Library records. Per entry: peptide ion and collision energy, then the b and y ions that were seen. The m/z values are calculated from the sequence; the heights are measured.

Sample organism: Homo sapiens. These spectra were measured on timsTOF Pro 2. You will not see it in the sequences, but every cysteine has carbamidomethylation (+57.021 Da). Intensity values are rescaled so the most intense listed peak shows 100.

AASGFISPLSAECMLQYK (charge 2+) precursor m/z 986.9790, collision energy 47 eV
add_peak(434.2034, 67) <b5>
add_peak(547.2875, 74) <b6>
add_peak(634.3195, 59) <b7>
add_peak(682.3593, 100) <y5>
add_peak(842.3899, 32) <y6>
add_peak(844.4564, 52) <b9>
add_peak(931.4883, 66) <b10>
add_peak(971.4325, 50) <y7>
add_peak(1129.5016, 15) <y9>
add_peak(1291.5988, 48) <b13>
add_peak(1339.6384, 69) <y11>
add_peak(1426.6705, 52) <y12>
add_peak(1539.7545, 19) <y13>

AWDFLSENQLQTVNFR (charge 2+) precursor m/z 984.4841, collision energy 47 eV
add_peak(373.1506, 56) <b3>
add_peak(520.2191, 64) <b4>
add_peak(633.3031, 51) <b5>
add_peak(636.3464, 26) <y5>
add_peak(764.4050, 100) <y6>
add_peak(877.4890, 71) <y7>
add_peak(1005.5476, 61) <y8>
add_peak(1091.4792, 11) <b9>
add_peak(1119.5906, 44) <y9>

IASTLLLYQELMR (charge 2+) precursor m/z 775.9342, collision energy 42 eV
add_peak(373.2082, 63) <b4>
add_peak(419.2435, 45) <y3>
add_peak(486.2922, 74) <b5>
add_peak(548.2861, 56) <y4>
add_peak(599.3763, 32) <b6>
add_peak(676.3447, 68) <y5>
add_peak(839.4080, 64) <y6>
add_peak(952.4921, 100) <y7>
add_peak(1065.5762, 85) <y8>
add_peak(1178.6602, 35) <y9>
add_peak(1279.7079, 27) <y10>
add_peak(1366.7399, 23) <y11>
add_peak(1437.7770, 29) <y12>

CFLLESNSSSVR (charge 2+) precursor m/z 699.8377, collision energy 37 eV
add_peak(308.1064, 100) <b2>
add_peak(361.2194, 64) <y3>
add_peak(421.1904, 89) <b3>
add_peak(448.2514, 99) <y4>
add_peak(649.3264, 56) <y6>
add_peak(736.3584, 82) <y7>
add_peak(865.4010, 94) <y8>
add_peak(978.4850, 44) <y9>
add_peak(1091.5691, 67) <y10>

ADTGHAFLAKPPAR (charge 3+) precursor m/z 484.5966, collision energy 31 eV
add_peak(343.2088, 100) <y3>
add_peak(440.2616, 59) <y4>
add_peak(553.2365, 95) <b6>
add_peak(568.3566, 34) <y5>
add_peak(639.3937, 70) <y6>
add_peak(899.5461, 70) <y8>
add_peak(970.5833, 19) <y9>

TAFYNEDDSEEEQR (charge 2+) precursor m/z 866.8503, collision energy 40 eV
add_peak(597.2667, 18) <b5>
add_peak(892.3643, 100) <y7>
add_peak(1007.3912, 66) <y8>
add_peak(1250.4767, 76) <y10>
add_peak(1413.5400, 36) <y11>

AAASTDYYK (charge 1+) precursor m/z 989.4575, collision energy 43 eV
add_peak(310.1761, 91) <y2>
add_peak(473.2395, 54) <y3>
add_peak(517.2253, 50) <b6>
add_peak(588.2664, 100) <y4>
add_peak(776.3461, 83) <y6>
add_peak(843.3519, 81) <b8>

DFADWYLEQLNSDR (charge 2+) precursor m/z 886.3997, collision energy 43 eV
add_peak(334.1397, 79) <b3>
add_peak(377.1779, 59) <y3>
add_peak(449.1667, 69) <b4>
add_peak(491.2209, 100) <y4>
add_peak(635.2460, 58) <b5>
add_peak(732.3635, 41) <y6>
add_peak(798.3093, 78) <b6>
add_peak(861.4061, 78) <y7>
add_peak(911.3934, 58) <b7>
add_peak(974.4902, 18) <y8>
add_peak(1040.4360, 42) <b8>
add_peak(1137.5535, 90) <y9>
add_peak(1323.6328, 32) <y10>
add_peak(1438.6598, 58) <y11>

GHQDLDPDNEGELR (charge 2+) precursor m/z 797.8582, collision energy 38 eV
add_peak(323.1462, 65) <b3>
add_peak(438.1732, 50) <b4>
add_peak(474.2671, 33) <y4>
add_peak(551.2573, 100) <b5>
add_peak(666.2842, 51) <b6>
add_peak(717.3526, 71) <y6>
add_peak(878.3639, 41) <b8>
add_peak(929.4323, 80) <y8>
add_peak(1044.4592, 45) <y9>
add_peak(1157.5433, 34) <y10>
add_peak(1272.5702, 54) <y11>
add_peak(1307.5134, 35) <b12>
add_peak(1400.6288, 19) <y12>

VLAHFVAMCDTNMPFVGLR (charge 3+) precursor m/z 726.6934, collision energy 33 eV
add_peak(344.7107, 51) <y6²⁺>
add_peak(444.2929, 35) <y4>
add_peak(515.2541, 32) <b9²⁺>
add_peak(568.3242, 37) <b5>
add_peak(572.7675, 73) <b10²⁺>
add_peak(575.2897, 20) <y10²⁺>
add_peak(591.3613, 40) <y5>
add_peak(667.3926, 15) <b6>
add_peak(688.4141, 100) <y6>
add_peak(738.4297, 46) <b7>
add_peak(745.8331, 42) <b13²⁺>
add_peak(819.4545, 33) <y7>
add_peak(869.4702, 44) <b8>
add_peak(933.4975, 30) <y8>
add_peak(1029.5009, 29) <b9>
add_peak(1034.5452, 23) <y9>
add_peak(1144.5278, 21) <b10>
add_peak(1490.6589, 27) <b13>

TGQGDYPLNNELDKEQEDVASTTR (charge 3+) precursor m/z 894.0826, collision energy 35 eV
add_peak(344.1565, 35) <b4>
add_peak(459.1834, 98) <b5>
add_peak(535.2834, 60) <y5>
add_peak(622.2467, 73) <b6>
add_peak(632.3124, 71) <y11²⁺>
add_peak(878.4214, 24) <y8>
add_peak(946.4265, 100) <b9>
add_peak(1006.4800, 60) <y9>
add_peak(1023.9480, 79) <b18²⁺>
add_peak(1030.0005, 68) <y18²⁺>
add_peak(1109.0007, 96) <b20²⁺>
add_peak(1111.5322, 48) <y19²⁺>
add_peak(1197.5564, 51) <y21²⁺>
add_peak(1263.6176, 34) <y11>

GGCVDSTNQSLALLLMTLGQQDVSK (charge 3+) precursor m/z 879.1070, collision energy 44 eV
add_peak(275.0808, 75) <b3>
add_peak(333.2133, 28) <y3>
add_peak(374.1493, 20) <b4>
add_peak(489.1762, 37) <b5>
add_peak(576.2083, 28) <b6>
add_peak(576.2988, 30) <y5>
add_peak(677.2559, 33) <b7>
add_peak(704.3574, 22) <y6>
add_peak(723.4053, 38) <y13²⁺>
add_peak(761.3788, 100) <y7>
add_peak(791.2988, 31) <b8>
add_peak(874.4629, 37) <y8>
add_peak(919.3574, 20) <b9>
add_peak(975.5106, 22) <y9>
add_peak(1006.3895, 44) <b10>
add_peak(1106.5510, 26) <y10>
add_peak(1119.4735, 12) <b11>
add_peak(1190.5106, 61) <b12>
add_peak(1219.6351, 31) <y11>
add_peak(1303.5947, 15) <b13>
add_peak(1416.6787, 6) <b14>
add_peak(1516.8403, 29) <y14>